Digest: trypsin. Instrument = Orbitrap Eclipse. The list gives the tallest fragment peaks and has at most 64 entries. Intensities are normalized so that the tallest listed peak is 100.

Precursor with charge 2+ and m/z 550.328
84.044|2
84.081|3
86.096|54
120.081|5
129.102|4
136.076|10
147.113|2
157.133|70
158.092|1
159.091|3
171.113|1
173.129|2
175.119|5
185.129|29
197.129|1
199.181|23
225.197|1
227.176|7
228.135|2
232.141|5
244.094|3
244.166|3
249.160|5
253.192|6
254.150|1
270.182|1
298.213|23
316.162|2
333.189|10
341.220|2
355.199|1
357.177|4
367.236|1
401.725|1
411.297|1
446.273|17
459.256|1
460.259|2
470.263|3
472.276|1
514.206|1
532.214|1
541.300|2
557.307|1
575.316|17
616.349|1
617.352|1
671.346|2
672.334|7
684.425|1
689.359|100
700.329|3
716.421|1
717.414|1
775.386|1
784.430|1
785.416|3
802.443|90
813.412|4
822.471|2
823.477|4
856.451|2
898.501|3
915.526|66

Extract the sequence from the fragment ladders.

Precursor m/z 550.328, charge 2+, neutral mass 1098.641 Da.

Starting from water plus a proton (19.018), the y series reads from the C-terminus:
y1 175.119: +156.101 = R
y2 232.141: +57.022 = G
y3 333.189: +101.048 = T
y4 446.273: +113.084 = L/I
y5 575.316: +129.043 = E
y6 689.359: +114.043 = N
y7 802.443: +113.084 = L/I
y8 915.526: +113.083 = L/I
From the end of the y ladder to the whole peptide (MH+): 184.12 = a mass that would fit A + L/I

Reading from the N-terminal end, the b series starts at a proton (1.007):
b2 185.129: +184.122 = a mass that would fit A + L/I
b3 298.213: +113.084 = L/I
b4 411.297: +113.084 = L/I

That gives [184.122]LLNELTGR; these steps do not settle the rest. Each L may be isoleucine.

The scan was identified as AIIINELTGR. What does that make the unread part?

- AI: calculated 184.121, observed 184.122
Whole peptide: calculated 1098.640 Da, measured 1098.641.

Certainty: high
Interpreted peaks:
y6	689.359
y7	802.443
a2	157.133
y8	915.526
immonium L/I	86.096
b2	185.129
b3	298.213
II-CO internal	199.181
y5	575.316
y4	446.273
y3	333.189
II internal	227.176
y6-NH3	672.334
y2	232.141
y1	175.119
INE internal	357.177
y7-NH3	785.416
NE internal	244.094
IINE internal	470.263
y8-NH3	898.501
IN internal	228.135
y6-H2O	671.346
y3-NH3	316.162
immonium E-H2O	84.044
IIN internal	341.220
y5-H2O	557.307
b4	411.297
y7-H2O	784.430
y7++	401.725
y1-NH3	158.092